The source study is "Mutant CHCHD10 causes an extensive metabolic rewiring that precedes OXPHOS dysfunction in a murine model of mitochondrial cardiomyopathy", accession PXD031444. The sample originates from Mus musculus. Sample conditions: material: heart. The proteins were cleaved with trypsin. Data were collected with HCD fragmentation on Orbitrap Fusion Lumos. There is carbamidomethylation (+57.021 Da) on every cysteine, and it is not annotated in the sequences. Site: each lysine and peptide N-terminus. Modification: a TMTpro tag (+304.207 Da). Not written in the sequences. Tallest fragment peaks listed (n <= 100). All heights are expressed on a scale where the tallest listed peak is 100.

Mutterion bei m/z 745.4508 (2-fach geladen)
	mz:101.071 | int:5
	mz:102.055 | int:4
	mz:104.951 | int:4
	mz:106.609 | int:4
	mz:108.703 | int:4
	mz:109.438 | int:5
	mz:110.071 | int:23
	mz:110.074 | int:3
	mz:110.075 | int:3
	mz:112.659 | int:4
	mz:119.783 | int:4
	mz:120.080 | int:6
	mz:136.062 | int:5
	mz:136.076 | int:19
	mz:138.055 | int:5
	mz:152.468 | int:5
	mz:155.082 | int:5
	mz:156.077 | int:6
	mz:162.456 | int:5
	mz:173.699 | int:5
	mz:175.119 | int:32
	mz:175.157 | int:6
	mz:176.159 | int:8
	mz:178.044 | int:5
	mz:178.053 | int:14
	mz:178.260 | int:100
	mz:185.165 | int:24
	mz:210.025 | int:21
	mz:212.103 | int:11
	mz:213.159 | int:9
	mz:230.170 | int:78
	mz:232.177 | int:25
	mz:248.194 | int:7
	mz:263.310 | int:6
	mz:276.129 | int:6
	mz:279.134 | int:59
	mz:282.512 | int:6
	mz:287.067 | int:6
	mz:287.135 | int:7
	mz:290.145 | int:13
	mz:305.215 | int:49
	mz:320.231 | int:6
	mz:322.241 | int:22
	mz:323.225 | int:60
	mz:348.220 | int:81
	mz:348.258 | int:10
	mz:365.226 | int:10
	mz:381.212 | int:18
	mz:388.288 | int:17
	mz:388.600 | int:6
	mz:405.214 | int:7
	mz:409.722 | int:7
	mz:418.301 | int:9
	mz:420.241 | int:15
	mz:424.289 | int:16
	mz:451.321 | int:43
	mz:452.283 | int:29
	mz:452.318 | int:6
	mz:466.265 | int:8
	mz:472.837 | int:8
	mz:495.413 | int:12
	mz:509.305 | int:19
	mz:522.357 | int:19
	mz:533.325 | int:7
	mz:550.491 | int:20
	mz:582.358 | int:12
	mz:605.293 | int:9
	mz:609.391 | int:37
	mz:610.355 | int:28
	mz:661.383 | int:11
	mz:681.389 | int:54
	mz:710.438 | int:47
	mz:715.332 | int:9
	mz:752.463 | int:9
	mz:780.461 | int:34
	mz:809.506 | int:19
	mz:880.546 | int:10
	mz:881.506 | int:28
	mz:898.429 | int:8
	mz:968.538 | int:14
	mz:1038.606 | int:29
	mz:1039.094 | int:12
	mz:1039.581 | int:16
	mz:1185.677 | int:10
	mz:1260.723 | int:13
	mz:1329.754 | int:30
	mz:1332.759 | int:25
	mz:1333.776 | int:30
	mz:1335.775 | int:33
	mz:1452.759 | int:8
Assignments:
451.321 y1
522.357 y2
609.391 y3
710.438 y4
809.506 y5
880.546 y6
1038.606 y8
452.283 b1
509.305 b2
610.355 b3
681.389 b4
780.461 b5
881.506 b6
968.538 b7
1039.581 b8
424.289 a1
582.358 a3
752.463 a5
120.080 immonium F
305.215 intact tag
Best match: FGTAVTSAK
Posterior probability: 99%
Modified residues: only the fixed ones; Monoisotopic mass: 1488.8797 Da; Protein: Serine hydrolase BPHL (Bphl, Q8R164); Location: 35-43; Measured neutral mass: 1488.887 Da; Cleavage: one end was not made by the enzyme; Stretches of unproven order: none